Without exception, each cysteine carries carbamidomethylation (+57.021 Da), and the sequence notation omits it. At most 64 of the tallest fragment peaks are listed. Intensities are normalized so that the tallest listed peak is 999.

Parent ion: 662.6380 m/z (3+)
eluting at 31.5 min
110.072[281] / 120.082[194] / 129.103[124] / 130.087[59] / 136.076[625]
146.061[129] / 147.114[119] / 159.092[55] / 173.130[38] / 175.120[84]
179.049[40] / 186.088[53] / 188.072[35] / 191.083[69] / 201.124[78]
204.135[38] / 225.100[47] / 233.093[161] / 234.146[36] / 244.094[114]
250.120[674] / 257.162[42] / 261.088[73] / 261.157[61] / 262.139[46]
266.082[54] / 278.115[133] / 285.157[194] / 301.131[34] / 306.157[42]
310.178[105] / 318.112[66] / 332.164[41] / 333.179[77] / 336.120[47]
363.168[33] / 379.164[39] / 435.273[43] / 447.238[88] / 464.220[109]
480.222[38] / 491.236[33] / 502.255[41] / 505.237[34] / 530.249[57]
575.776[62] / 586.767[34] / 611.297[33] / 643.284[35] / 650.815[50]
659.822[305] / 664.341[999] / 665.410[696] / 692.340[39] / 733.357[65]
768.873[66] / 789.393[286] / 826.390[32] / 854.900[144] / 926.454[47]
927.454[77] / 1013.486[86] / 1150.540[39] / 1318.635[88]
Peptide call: NYGDAFPAHSHPGSTHYK
Chance of being right: 99%
Elemental formula: C89H120N26O27
Calculated mass: 1984.8816 Da
Share of listed intensity explained: 55%
Bond coverage: 14 of 17
Protein: Large ribosomal subunit protein uL2m (CAALFM_C300450CA, Q5A7P6)
Location: 60-77
Taxon: Candida albicans
Neutral mass: 1984.892 Da
Order not fixed by the main ion series: N1-Y2, G13-T15
Identified fragments: 110.072 = immonium H | 120.082 = immonium F | 129.103 = y1-H2O | 130.087 = y1-NH3 | 136.076 = immonium Y | 147.114 = y1 | 225.100 = internal-HS | 244.094 = internal-GDA | 250.120 = a2 | 261.088 = b2-NH3 | 278.115 = b2 | 301.131 = internal-HY | 306.157 = internal-PAH | 310.178 = y2 | 318.112 = b3-NH3 | 336.120 = internal-YGD | 447.238 = y3 | 480.222 = internal-PGSTH | 530.249 = internal-PAHSH | 575.776 = y10++ | 611.297 = y11++ | 643.284 = internal-PGSTHY | 650.815 = y12-H2O++ | 659.822 = y12++ | 692.340 = y6 | 733.357 = y13++ | 768.873 = y14++ | 789.393 = y7 | 826.390 = y15++ | 854.900 = y16++ | 926.454 = y8 | 1013.486 = y9 | 1150.540 = y10 | 1318.635 = y12

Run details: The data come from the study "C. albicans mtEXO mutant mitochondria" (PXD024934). Organism(s): Candida albicans. Recorded for this sample: material: isolated mitochondria; extract: FASP trypsin digest. Proteolytic enzyme: trypsin. Tandem mass spectra were obtained on LTQ Orbitrap Elite by means of HCD fragmentation.